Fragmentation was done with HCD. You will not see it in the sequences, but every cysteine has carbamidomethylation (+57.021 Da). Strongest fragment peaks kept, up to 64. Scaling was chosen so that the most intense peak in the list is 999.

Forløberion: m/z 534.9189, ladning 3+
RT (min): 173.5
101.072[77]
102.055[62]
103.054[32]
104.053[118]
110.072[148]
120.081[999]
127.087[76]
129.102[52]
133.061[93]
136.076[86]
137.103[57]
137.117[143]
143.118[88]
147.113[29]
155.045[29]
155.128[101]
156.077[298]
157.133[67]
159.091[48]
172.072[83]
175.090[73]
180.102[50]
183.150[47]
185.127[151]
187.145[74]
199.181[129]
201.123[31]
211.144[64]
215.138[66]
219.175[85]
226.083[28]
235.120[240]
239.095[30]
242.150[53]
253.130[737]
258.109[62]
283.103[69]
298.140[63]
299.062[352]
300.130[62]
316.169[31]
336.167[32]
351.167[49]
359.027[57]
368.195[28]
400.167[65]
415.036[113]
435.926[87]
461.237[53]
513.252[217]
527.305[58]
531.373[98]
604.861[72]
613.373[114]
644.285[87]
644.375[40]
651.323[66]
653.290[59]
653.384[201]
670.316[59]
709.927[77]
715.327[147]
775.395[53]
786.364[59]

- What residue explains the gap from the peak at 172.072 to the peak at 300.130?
  Gap: 128.058 | Match: glutamine (Q) | Residue mass: 128.059

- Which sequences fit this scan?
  {"GNQLQEFAAMLM(+15.99)PH": 0.99}

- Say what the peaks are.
  101.072 = imm. Q, 102.055 = imm. E, 104.053 = imm. M, 110.072 = imm. H, 120.081 = imm. F, 155.045 = b2-NH3, 156.077 = y1, 172.072 = b2, 235.120 = y2-H2O, 242.150 = int(QL), 253.130 = y2, 258.109 = int(QE), 283.103 = b3-NH3, 300.130 = b3, 316.169 = int(AML), 336.167 = y3-CH4SO, 400.167 = y3, 513.252 = y4, 644.285 = y5, 653.290 = b6-NH3, 670.316 = b6, 715.327 = y6, 786.364 = y7

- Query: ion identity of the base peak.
  At m/z 120.081 the ion is imm. F, which denotes the immonium ion of phenylalanine.

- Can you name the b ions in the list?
  b2, b3 and b6.